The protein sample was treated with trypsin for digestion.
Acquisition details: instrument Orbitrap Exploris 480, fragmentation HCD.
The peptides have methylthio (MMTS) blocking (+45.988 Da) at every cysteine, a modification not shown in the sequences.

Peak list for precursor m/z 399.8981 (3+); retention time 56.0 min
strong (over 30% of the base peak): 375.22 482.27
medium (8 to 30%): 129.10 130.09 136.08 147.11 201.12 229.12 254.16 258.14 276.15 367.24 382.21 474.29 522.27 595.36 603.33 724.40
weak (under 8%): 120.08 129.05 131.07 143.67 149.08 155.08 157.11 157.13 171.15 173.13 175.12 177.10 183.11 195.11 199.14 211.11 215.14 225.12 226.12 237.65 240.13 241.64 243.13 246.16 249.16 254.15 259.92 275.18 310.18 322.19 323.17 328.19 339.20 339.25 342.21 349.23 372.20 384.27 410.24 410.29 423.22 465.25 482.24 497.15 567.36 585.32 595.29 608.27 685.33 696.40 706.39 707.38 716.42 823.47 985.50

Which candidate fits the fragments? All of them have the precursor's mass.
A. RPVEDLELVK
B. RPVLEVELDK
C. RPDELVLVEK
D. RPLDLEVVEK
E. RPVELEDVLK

The answer is D. The matched b and y ions number 5 for A, 6 for B, 5 for C, 14 for D and 10 for E.

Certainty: 99%
Ions assigned:
- b4, 482.27
- y3, 375.22
- y2-H2O, 258.14
- b5, 595.36
- y1, 147.11
- y2, 276.15
- b6, 724.40
- y4, 474.29
- y1-H2O, 129.10
- b2, 254.16
- b3, 367.24
- int LD-CO, 201.12
- y1-NH3, 130.09
- int LD, 229.12
- y5, 603.33
- int VV-CO, 171.15
- a6, 696.40
- y5-H2O, 585.32
- int VV, 199.14
- b4-NH3, 465.25
- int LE, 243.13
- b3-H2O++, 175.12
- b4++, 241.64
- int EVV-H2O, 310.18
- a5, 567.36
- y6, 716.42
- a3, 339.25
- int LE-CO, 215.14
- y4++, 237.65
- int EVV, 328.19
- int LE-H2O, 225.12
- b6-H2O, 706.39
- b7, 823.47
- b3-H2O, 349.23
- b6-NH3, 707.38